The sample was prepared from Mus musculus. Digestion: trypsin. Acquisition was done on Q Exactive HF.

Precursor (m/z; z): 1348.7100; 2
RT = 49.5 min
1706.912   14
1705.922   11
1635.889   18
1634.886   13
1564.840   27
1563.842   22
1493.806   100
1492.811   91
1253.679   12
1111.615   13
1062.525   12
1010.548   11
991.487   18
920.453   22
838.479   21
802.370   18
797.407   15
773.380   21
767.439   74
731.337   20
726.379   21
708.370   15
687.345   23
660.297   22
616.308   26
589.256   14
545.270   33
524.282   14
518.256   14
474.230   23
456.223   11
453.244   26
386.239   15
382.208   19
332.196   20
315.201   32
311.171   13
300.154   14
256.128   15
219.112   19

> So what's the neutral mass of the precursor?
In daltons, 2695.405, from (m/z − 1.00728) × 2.

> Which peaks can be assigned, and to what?
1493.81 (y18 13C); 1492.81 (y18); 767.44 (y9); 545.27 (internal-PSAFAA); 315.20 (y3); 1564.84 (y19 13C); 453.24 (internal-PAAAAA); 474.23 (internal-PSAFA); 920.45 (b9); 1563.84 (y19); 773.38 (b8); 838.48 (y10); 332.20 (b3); 382.21 (internal-PAAAA); 219.11 (b2); 991.49 (b10); 1635.89 (y20 13C); 386.24 (y4); 256.13 (internal-PSA); 518.26 (b5); 1706.91 (y21 13C); 300.15 (internal-LAD); 1634.89 (y20); 311.17 (internal-AAAP); 1111.62 (y13); 1062.53 (b11); 1253.68 (y15); 1705.92 (y21); 1010.55 (y12)

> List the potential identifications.
AFLADPSAFAAAAPAAAATTAAPAAAAAPAK - 0.99